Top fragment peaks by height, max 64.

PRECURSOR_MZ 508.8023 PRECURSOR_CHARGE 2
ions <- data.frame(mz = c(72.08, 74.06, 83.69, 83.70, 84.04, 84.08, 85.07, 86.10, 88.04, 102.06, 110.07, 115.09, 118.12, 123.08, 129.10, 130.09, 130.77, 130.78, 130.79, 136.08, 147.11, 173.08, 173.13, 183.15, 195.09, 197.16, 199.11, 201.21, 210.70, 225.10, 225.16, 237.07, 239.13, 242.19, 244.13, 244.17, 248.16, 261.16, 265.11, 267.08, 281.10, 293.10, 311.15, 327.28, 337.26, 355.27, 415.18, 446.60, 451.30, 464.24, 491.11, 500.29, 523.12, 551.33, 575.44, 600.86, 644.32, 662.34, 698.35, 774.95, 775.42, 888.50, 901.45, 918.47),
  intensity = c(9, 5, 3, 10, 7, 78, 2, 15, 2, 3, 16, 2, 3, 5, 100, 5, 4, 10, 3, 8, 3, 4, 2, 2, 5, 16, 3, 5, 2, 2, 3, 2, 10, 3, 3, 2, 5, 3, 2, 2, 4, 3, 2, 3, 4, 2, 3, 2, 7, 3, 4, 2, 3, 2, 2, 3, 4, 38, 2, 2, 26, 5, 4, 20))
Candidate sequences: {"KILPTSETK": 0.99}
Theoretical neutral mass: 1015.5914 Da | Precursor error: -1.3 ppm | Matched intensity: 61% | Protein match: Protein SON (SON, P18583) | Taxon: Homo sapiens | Stretches of unproven order: P4-T5, S6-E7
Peak annotations:
- y1, 147.11
- y2, 248.16
- y4, 464.24
- y6, 662.34
- y7, 775.42
- y8, 888.50
- b2, 242.19
- b3, 355.27
- y1-H2O, 129.10
- y1-NH3, 130.09
- y6-H2O, 644.32
- b2-NH3, 225.16
- b3-H2O, 337.26
- a3, 327.28
- precursor-NH3^2, 500.29
- int PTSE, 415.18
- Imm-T, 74.06
- Imm-E-H2O, 84.04
- Imm-K-NH3, 84.08
- Imm-L/I, 86.10
- Imm-E, 102.06

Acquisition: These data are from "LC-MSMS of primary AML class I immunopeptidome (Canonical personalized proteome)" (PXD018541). The sample analysed here came from Homo sapiens. The sample: material: leukemic blasts; clinical group: acute myeloid leukemia; extract: MHC class I peptides. No protease step here; the peptides were measured undigested. Acquisition instrument: Q Exactive HF.